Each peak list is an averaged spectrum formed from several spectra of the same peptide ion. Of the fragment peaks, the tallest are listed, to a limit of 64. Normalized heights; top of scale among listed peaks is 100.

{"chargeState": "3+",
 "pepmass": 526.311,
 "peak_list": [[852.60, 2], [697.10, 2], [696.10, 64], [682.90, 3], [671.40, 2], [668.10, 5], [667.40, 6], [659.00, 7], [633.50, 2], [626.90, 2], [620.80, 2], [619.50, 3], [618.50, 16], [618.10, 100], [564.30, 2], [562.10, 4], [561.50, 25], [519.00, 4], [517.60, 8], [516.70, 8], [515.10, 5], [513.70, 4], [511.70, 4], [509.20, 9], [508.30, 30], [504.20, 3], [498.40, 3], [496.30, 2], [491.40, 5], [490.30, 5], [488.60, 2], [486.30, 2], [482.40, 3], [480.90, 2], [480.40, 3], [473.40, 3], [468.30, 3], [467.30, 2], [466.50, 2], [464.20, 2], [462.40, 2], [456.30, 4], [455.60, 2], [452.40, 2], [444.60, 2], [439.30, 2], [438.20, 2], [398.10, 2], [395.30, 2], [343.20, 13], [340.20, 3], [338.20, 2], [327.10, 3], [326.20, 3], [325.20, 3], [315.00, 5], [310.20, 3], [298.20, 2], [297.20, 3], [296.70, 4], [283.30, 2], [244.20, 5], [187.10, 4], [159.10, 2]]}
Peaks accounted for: 468.30 [y4]; 852.60 [y8]; 561.50 [y11^2 +GIV]; 618.10 [y12^2 +I]; 696.10 [y14^2 +GV]; 187.10 [b2 +DA]; 244.20 [b3 +G]; 343.20 [b4 +V]; 456.30 [b5 +I]; 633.50 [b14^2]; 325.20 [b4-H2O]
Candidate: DAGVIGIVIGTLGVHR
Confidence: high, 90%
Chemical formula: C70H121N21O20; Calculated mass: 1575.9097 Da; Bond coverage: 7 of 15; Source protein: 2-(3-amino-3-carboxypropyl)histidine synthase subunit 2 (dph2, Q10206); Location: 273-288; Order taken from the database: D1-A2, G6-V8, I9-L12, G13-V14, H15-R16

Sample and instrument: organism=Schizosaccharomyces pombe. The peptide ions were fragmented by CID. Low-resolution MS/MS; allow 0.5 m/z on fragment masses.